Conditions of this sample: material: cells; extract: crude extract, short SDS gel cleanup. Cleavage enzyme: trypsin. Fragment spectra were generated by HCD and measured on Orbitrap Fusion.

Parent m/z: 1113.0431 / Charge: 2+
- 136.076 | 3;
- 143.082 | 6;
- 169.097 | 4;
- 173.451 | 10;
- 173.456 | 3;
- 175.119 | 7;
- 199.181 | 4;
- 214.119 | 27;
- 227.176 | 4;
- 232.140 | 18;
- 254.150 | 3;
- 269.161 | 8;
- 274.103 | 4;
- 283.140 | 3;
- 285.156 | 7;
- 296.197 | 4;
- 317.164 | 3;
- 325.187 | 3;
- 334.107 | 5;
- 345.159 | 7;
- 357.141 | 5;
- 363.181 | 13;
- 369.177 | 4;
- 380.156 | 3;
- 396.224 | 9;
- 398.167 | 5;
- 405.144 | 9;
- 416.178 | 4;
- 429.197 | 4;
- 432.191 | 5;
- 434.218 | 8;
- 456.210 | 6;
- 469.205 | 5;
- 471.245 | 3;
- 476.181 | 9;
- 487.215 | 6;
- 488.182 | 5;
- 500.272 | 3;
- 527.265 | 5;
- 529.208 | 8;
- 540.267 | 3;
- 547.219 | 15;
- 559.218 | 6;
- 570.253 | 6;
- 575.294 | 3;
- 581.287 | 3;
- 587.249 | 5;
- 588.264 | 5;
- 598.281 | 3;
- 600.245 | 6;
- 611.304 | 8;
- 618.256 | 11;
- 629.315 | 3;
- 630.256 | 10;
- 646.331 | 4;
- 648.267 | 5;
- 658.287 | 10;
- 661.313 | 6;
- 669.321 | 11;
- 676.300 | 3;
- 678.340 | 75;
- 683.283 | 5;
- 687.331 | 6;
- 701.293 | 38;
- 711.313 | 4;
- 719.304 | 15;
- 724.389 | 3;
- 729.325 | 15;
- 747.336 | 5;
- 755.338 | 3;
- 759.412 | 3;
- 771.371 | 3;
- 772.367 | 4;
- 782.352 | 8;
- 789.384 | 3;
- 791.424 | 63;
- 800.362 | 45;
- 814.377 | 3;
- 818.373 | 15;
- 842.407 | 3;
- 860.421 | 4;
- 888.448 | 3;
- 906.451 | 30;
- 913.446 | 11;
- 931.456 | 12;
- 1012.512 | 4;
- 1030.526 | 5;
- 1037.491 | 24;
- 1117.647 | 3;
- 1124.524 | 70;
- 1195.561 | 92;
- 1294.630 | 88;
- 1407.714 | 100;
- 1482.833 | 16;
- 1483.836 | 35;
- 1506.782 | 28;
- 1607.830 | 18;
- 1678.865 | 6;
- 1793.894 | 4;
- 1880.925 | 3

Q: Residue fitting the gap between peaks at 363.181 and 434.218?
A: Gap: 71.037 | Match: alanine (A) | Residue mass: 71.037

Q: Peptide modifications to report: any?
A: No, none.

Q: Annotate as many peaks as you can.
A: 143.082 b2, 175.119 y1, 214.119 b3, 232.140 y2, 274.103 internal SDA, 317.164 a4, 334.107 internal MSD, 345.159 b4, 363.181 y3, 405.144 internal AMSD, 432.191 b5, 434.218 y4, 529.208 b6-18, 547.219 b6, 581.287 y5, 598.281 y11(2+), 600.245 b7-18, 618.256 b7, 661.313 y6-17, 678.340 y6, 701.293 b8-18, 719.304 b8, 791.424 y7, 800.362 b9-18, 818.373 b9, 888.448 y8-18, 906.451 y8, 913.446 b10-18, 931.456 b10, 1012.512 b11-18, 1030.526 b11, 1037.491 y9, 1124.524 y10, 1195.561 y11, 1294.630 y12, 1407.714 y13, 1506.782 y14, 1607.830 y15, 1678.865 y16, 1793.894 y17, 1880.925 y18

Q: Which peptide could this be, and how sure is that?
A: AAAMSDATVIVASMDLPFAMGR, 99%

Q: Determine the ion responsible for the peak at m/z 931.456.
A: For m/z 931.456, the assignment is b10: the first 10 residues (AAAMSDATVI), charge 1+.

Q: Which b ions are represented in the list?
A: b2, b3, b4, b5, b6, b7, b8, b9, b10 and b11.

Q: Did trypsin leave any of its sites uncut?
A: No site was missed.